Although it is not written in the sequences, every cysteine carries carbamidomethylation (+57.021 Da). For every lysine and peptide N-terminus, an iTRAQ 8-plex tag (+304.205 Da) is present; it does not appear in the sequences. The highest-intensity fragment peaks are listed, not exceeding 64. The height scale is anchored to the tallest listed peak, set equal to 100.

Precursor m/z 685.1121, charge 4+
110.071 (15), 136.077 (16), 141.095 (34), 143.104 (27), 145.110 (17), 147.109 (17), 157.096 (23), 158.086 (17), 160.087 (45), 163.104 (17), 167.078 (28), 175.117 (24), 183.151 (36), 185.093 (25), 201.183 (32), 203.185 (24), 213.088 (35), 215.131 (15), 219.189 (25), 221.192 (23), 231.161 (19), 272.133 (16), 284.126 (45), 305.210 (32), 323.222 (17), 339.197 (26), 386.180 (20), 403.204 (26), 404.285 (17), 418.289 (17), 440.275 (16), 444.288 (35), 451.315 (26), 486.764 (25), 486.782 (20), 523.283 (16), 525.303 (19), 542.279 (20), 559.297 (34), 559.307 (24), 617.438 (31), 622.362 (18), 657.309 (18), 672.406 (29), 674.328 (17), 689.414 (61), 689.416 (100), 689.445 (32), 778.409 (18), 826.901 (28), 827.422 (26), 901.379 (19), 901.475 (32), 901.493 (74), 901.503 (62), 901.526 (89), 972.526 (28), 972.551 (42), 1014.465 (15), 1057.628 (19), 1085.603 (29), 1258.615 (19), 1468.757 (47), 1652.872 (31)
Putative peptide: RLDPDAIPSPIQVIEDDRNNR
Chance of being right: 0.50
Close rivals: RIDPDAIPSPIQVIEDDRNNR - 0.50
Mass alone cannot separate the I and L versions.
Neutral mass: 2736.419 Da
Labelled peaks (top candidate): 175.117 y1, 231.161 b1++, 272.133 y2-NH3, 284.126 PDA internal, 386.180 y3-NH3, 403.204 y3, 486.782 b6++, 542.279 y4-NH3, 559.307 y4, 657.309 y5-NH3, 672.406 b3-NH3, 674.328 y5, 689.416 b3, 778.409 y13++, 901.379 y7-NH3, 901.503 b5, 901.526 b14-H2O++, 972.551 b6, 1014.465 y8-NH3, 1258.615 y10, 1468.757 y12

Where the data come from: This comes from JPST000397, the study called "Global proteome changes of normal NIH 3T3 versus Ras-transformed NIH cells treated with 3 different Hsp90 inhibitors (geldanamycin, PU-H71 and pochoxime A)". Source organism: Mus musculus. An isogenic pair of normal and Ras-transformed NIH-3T3 mouse fibroblasts was used to test how three chemically different Hsp90 inhibitors (geldanamycin, PU-H71, pochoxime A) change the proteome, and whether transformed cells are more sensitive. Cells were treated at IC25 doses or with DMSO for 24 h, and the eight conditions were multiplexed with iTRAQ 8-plex in three biological experiments, each fractionated before LC-MS/MS. Sample details: material: cultured fibroblast cells; time: 24 h treatment; medium: DMEM with 10% fetal bovine serum; mixed in run: normal NIH-3T3 and Ras-transformed NIH-3T3 cells treated with vehicle (DMSO), geldanamycin, PU-H71 or pochoxime A. The digest was prepared with trypsin. Data acquired on TripleTOF 5600.